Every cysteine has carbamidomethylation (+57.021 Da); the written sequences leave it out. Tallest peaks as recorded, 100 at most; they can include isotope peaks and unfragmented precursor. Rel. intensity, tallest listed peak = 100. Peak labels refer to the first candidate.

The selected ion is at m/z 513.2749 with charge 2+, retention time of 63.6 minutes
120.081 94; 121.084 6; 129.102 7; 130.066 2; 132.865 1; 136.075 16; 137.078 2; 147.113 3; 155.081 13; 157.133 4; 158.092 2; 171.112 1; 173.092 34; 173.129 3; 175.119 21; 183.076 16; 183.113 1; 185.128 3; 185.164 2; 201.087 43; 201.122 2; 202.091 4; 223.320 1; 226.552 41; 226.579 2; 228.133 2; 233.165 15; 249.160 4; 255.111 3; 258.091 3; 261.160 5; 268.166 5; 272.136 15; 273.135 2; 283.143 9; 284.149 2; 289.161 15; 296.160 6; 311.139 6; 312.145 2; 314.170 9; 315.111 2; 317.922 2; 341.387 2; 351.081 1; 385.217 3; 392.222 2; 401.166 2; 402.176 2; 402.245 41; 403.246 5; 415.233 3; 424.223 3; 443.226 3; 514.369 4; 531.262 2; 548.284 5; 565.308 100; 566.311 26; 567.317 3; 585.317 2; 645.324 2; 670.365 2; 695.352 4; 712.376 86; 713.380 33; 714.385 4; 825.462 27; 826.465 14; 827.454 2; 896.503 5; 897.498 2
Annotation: 120.081 [imm. F]; 121.084 [imm. F isotope]; 136.075 [imm. Y]; 137.078 [imm. Y isotope]; 157.133 [internal AL-CO]; 158.092 [y1-NH3]; 173.092 [a2]; 175.119 [y1]; 183.076 [b2-H2O]; 185.128 [internal AL]; 201.087 [b2]; 202.091 [b2 isotope]; 228.133 [internal IN]; 233.165 [internal LF-CO]; 261.160 [internal LF]; 272.136 [y2-NH3]; 283.143 [internal FY-CO]; 284.149 [internal FY-CO isotope]; 289.161 [y2]; 296.160 [b3-H2O]; 311.139 [internal FY]; 312.145 [internal FY isotope]; 314.170 [b3]; 385.217 [y3-NH3]; 402.245 [y3]; 403.246 [y3 isotope]; 424.223 [internal LFY]; 443.226 [b4-H2O]; 548.284 [y4-NH3]; 565.308 [y4]; 566.311 [y4 isotope]; 567.317 [y4 2nd isotope]; 695.352 [y5-NH3]; 712.376 [y5]; 713.380 [y5 isotope]; 714.385 [y5 2nd isotope]; 825.462 [y6]; 826.465 [y6 isotope]; 896.503 [y7]
Assignment: EALFYINR
Certainty: 0.99
Alternatives: none
Elemental formula: C48H72N12O13 | Theoretical neutral mass: 1024.5342 Da | Explained intensity: 84% | Bonds covered: 7 of 7 | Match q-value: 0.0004 | Protein match: Vitamin B12-dependent ribonucleotide reductase (CBS1_01785, A0ABX5QQ49) | Neutral mass: 1024.535 Da

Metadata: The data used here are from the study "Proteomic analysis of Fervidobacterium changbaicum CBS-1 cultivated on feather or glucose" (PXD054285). The sample is from Fervidobacterium changbaicum. Comparative shotgun proteomics of the thermophilic bacterium Fervidobacterium changbaicum CBS-1 grown anaerobically on chicken feather or glucose as sole carbon source. Cellular proteome and exoproteome were analysed to find enzymes involved in feather keratin degradation. Conditions of this sample: strain: CBS-1; genome: CP026721. The sample was digested using trypsin. What were the spectra measured on? Orbitrap Exploris 480.